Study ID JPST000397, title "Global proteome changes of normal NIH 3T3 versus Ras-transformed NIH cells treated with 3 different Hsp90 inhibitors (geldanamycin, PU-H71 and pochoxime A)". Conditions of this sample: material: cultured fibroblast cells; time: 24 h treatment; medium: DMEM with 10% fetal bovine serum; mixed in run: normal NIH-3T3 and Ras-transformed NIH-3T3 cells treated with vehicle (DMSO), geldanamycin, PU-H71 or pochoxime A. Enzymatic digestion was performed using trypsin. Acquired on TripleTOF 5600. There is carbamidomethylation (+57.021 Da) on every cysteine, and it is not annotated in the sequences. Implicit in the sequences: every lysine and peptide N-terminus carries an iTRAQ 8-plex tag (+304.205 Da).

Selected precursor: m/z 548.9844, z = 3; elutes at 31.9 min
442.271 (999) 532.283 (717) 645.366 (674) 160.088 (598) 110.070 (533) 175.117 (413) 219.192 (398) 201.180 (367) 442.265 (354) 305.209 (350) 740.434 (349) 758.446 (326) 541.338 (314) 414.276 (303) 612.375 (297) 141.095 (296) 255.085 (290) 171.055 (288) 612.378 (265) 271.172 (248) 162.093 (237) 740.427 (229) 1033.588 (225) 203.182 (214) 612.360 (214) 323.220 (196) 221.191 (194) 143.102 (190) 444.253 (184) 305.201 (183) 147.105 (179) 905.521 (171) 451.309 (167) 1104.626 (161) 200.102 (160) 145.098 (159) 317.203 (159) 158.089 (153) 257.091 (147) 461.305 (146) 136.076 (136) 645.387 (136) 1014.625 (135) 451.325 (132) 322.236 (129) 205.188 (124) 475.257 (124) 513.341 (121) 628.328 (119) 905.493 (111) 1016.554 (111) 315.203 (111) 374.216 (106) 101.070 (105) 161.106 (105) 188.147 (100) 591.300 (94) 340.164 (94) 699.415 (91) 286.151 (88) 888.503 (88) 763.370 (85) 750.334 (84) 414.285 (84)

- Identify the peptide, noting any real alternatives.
  HVAQFLIGTAQR
Chance of being right: 99%
Alternative assignments: nothing close

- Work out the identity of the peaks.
  Imm-Q	101.070
Imm-H	110.070
y1-NH3	158.089
y1	175.117
internal-AQ	200.102
b2^2	271.172
y2-NH3	286.151
y3	374.216
a1	414.276
b1	442.271
b5^2	444.253
y4	475.257
a2	513.341
y5	532.283
b2	541.338
b3	612.378
y6	645.366
b4	740.434
y7	758.446
y8-NH3	888.503
y8	905.521
y9-NH3	1016.554
y9	1033.588
y10	1104.626

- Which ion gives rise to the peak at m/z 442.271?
  The identity of the m/z 442.271 peak is b1: the first residue (H), charge 1+.

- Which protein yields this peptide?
  Pre-mRNA-splicing factor ATP-dependent RNA helicase DHX16 (Dhx16, Q921Y1), residues 25 to 36; the same sequence is also encoded elsewhere (other genes: 1).

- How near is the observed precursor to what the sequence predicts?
  The m/z should be 548.9878 in theory, so the error is -6.1 ppm.

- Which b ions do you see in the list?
  b1, b2, b3, b4 and b5.